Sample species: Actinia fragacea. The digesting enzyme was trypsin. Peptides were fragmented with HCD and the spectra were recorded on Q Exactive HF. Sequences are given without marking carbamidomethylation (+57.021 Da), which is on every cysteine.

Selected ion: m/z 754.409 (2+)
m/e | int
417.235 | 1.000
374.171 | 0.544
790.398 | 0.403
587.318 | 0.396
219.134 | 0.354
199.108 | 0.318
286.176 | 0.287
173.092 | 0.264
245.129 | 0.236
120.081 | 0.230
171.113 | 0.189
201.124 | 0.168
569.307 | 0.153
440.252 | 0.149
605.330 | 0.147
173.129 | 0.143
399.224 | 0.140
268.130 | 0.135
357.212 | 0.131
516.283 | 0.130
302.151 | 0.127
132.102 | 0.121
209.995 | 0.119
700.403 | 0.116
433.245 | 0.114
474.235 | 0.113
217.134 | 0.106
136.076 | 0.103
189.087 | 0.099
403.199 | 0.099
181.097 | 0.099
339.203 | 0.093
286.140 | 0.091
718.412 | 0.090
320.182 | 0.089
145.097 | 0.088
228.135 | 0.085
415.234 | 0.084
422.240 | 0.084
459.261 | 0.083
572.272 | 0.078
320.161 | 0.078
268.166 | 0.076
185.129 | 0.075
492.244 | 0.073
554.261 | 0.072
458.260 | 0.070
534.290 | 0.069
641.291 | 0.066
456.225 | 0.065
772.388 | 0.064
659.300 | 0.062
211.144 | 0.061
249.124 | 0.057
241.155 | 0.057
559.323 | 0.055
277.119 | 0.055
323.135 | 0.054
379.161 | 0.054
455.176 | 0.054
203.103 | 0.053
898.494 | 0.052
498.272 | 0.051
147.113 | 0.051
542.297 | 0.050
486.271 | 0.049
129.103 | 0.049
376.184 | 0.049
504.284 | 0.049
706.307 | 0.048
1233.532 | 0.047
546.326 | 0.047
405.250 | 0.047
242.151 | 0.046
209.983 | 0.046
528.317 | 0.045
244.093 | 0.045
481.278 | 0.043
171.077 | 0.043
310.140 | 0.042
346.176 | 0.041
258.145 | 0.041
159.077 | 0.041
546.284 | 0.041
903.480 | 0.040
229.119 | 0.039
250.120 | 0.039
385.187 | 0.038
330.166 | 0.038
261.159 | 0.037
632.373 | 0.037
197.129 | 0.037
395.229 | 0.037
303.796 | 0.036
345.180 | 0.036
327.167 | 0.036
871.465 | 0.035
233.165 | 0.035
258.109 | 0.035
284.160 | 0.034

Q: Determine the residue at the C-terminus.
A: Leucine or isoleucine, written L/I.

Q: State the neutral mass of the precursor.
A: From (m/z − 1.00728) × 2 we get 1506.803 Da.

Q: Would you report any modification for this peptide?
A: No.

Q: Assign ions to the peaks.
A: imm. F 120.081; y1 132.102; a2 145.097; internal-TS-18 171.077; internal-PT-28 171.113; b2 173.092; internal-PT-18 181.097; internal-AL 185.129; internal-TS 189.087; internal-PT 199.108; y2-18 201.124; internal-IP 211.144; internal-PF-28 217.134; y2 219.134; internal-FI-28 233.165; internal-PF 245.129; internal-TF 249.124; internal-FI 261.159; internal-PTS-18 268.130; b3-18 268.166; internal-FE 277.119; internal-PTS 286.140; b3 286.176; internal-ATF-18 302.151; internal-ATF 320.161; y3 320.182; b4-18 339.203; b4 357.212; internal-PFE 374.171; y4-18 399.224; y4 417.235; internal-LATF 433.245; b5-18 440.252; b5 458.260; internal-TFIP 459.261; internal-PFEPT 572.272; b6-18 587.318; b6 605.330; internal-PFEPTS 659.300; b7-18 700.403; b7 718.412; y7-18 772.388; y7 790.398; y8 903.480

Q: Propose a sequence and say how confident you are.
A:
1. TALATFIPFEPTSI	0.99

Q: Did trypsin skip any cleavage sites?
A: Missed cleavages: none.

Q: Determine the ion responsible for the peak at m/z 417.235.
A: The annotation at m/z 417.235 is y4, which stands for the last 4 residues (PTSI), charge 1+.

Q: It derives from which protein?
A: Heterogeneous nuclear ribonucleoprotein A1-like (LOC116292888, A0A6P8HM69, Actinia tenebrosa), residues 453 to 466.

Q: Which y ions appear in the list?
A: y1, y2, y3, y4, y7 and y8.